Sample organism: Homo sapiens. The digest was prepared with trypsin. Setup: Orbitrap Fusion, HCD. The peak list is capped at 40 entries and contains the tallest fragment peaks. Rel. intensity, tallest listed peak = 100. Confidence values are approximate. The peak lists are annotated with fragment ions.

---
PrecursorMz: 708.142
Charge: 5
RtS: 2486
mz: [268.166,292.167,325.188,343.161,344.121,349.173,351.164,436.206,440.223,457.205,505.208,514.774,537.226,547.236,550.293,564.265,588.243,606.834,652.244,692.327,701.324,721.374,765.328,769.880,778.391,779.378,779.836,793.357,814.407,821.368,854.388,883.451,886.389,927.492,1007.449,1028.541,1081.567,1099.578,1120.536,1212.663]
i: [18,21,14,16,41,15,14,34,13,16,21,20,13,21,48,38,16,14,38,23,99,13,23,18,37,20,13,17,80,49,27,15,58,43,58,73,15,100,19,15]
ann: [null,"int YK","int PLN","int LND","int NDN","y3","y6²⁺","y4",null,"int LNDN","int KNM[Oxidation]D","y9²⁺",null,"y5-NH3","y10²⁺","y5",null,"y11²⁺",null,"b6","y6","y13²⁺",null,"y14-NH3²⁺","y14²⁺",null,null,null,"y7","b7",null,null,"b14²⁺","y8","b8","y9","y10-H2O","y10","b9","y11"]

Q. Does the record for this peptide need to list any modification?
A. Yes, it is modified: oxidation on M10 and oxidation on M13.

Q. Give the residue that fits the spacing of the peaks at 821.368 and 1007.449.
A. Peak-to-peak difference 186.081; matches tryptophan (W), residue mass 186.079.

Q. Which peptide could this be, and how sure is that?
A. VDYKADEWLM[Oxidation]KNM[Oxidation]DPLNDNIATLLHQSSDK
Assignment confidence: very high, 99%

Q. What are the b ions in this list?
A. b6, b7, b8, b9 and b14.

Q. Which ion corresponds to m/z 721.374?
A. The peak at m/z 721.374 comes from y13²⁺, that is, the last 13 residues (DNIATLLHQSSDK), charge 2+.